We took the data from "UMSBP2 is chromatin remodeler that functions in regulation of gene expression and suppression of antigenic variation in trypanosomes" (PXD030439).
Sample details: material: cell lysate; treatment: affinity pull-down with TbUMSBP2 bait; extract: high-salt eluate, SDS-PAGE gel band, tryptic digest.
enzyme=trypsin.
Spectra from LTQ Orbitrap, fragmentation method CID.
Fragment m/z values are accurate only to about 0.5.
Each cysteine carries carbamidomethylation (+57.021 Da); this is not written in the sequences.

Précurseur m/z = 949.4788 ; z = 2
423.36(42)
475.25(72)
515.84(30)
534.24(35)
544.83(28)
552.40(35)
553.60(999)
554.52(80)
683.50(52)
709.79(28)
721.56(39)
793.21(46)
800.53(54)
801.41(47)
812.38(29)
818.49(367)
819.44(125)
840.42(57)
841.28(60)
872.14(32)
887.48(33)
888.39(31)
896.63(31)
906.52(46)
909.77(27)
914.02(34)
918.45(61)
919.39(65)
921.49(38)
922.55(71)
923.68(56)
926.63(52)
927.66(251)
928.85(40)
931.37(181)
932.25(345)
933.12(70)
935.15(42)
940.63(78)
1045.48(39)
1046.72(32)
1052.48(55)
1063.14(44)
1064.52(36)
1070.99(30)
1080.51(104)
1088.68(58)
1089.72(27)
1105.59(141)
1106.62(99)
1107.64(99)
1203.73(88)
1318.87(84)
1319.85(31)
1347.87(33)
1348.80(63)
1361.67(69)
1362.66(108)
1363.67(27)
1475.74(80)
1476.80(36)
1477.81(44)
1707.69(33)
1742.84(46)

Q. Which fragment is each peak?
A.
423.36 y3
721.56 y6
818.49 y7
1105.59 y9
553.60 y9^2+
840.42 y15^2+
793.21 b8
1080.51 b10
1347.87 b13
1475.74 b14
534.24 y4-NH3
800.53 y7-H2O
1088.68 y9-NH3
1203.73 y10-NH3
1361.67 y12-NH3
931.37 b9-H2O
921.49 a9
1052.48 a10
940.63 precursor-H2O^2+
819.44 y7 M+1
1089.72 y9-NH3 M+1
1106.62 y9 M+1
1476.80 b14 M+1

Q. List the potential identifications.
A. FAGMISADRMPGLQFTR
Confidence: near certain, 99%